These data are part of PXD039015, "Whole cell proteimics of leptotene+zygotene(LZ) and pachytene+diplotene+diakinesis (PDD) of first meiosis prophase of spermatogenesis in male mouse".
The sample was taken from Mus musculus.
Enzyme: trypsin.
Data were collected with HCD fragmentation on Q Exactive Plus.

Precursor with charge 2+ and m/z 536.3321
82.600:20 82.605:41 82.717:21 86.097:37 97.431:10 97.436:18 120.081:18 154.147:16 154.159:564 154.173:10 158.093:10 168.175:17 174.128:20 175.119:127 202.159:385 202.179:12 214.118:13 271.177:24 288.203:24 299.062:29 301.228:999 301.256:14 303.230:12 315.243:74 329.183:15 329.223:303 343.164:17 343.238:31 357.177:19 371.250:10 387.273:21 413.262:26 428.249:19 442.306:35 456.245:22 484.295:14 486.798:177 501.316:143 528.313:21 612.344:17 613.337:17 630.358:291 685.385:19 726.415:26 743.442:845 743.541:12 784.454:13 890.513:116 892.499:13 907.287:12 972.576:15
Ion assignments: y1 +R 175.119 | y2 +I 288.203 | y5 +VDQ 630.358 | y6 +L 743.442 | b3 +KIS 329.223 | b4 +L 442.306 | b7 +VDQ 784.454 | y1-17 158.093 | y2-17 271.177 | y5-18 612.344 | y5-17 613.337 | y6-17 726.415 | a3 301.228 | int(VDQ) 343.164 | int(DQI) 357.177 | int(LVDQ) 456.245 | immonium L/I 86.097
Match: KISLVDQIR (85%); alternatively none of these (15%)
Molecular formula: C47H86N14O14 | Calculated monoisotopic mass: 1070.6448 Da | Precursor error: +4.5 ppm | Share of listed intensity explained: 59% | Protein match: Taste receptor type 2 member 113 (Tas2r113, Q7M711) | Order not shown by the fragments: K1-S3, V5-Q7